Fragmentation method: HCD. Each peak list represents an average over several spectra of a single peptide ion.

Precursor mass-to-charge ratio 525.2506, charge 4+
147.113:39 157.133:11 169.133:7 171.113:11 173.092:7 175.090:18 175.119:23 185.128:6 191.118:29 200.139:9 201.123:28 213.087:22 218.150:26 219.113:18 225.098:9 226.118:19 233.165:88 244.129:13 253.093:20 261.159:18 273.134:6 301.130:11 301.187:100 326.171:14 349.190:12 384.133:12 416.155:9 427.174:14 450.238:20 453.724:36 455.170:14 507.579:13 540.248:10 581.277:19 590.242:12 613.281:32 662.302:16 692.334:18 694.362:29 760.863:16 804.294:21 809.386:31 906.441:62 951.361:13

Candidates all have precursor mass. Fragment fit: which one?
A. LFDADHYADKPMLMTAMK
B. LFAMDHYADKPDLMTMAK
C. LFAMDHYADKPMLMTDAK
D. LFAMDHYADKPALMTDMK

Option: B; peptide: LFAMDHYADKPDLMTMAK.

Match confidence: high, 99%
Fragment matches:
y1+: 147.113
int(FA-CO): 191.118
y2-H2O+: 200.139
y2-NH3+: 201.123
int(PD): 213.087
y2+: 218.150
int(FA): 219.113
int(DH-CO): 225.098
a2+: 233.165
int(DK): 244.129
int(DH): 253.093
b2+: 261.159
int(HY-CO): 273.134
int(HY): 301.130
int(PDL): 326.171
y3+: 349.190
int(MDH): 384.133
int(DHY): 416.155
y4+: 450.238
y8++: 453.724
int(AMDH): 455.170
y13+++: 507.579
y5+: 581.277
y16+++: 613.281
y17+++: 662.302
y12++: 692.334
y6+: 694.362
y13++: 760.863
y7+: 809.386
y8+: 906.441